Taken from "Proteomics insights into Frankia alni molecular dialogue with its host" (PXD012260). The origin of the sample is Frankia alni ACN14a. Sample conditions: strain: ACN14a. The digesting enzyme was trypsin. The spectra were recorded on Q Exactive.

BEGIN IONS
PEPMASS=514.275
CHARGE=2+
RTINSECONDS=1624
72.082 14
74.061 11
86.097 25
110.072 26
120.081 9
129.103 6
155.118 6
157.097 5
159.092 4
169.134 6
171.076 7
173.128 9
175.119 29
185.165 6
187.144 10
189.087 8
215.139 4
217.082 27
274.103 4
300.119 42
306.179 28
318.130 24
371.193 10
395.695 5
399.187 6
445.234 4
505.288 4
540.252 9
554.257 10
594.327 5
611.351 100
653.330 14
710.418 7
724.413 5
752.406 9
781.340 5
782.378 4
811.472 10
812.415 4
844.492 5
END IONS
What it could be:
1. TDTVPPIER, 0.99
Modified residues: none | Elemental formula: C44H74N12O16 | Monoisotopic mass: 1026.5346 Da | Matched intensity: 64% | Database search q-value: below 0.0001 | Source protein: Aspartate--tRNA(Asp/Asn) ligase (aspS, Q0RRF5) | Organism: Frankia alni | Precursor neutral mass: 1026.535 Da | Residues whose order the peaks leave open: T1-D2, P5-E8
Ion assignments: y1 at 175.119, y5 at 611.351, y5++ at 306.179, y6 at 710.418, y7 at 811.472, b2 at 217.082, b3 at 318.130, y5-NH3 at 594.327, b3-H2O at 300.119, b4-H2O at 399.187, a1 at 74.061, a2 at 189.087, imm. V at 72.082, imm. L/I at 86.097
Probably co-isolated: GRPNDLVHVYTDR (3+, m/z 514.60): b5 at 540.252, y4 at 554.257, y5 at 653.330, b7 at 752.406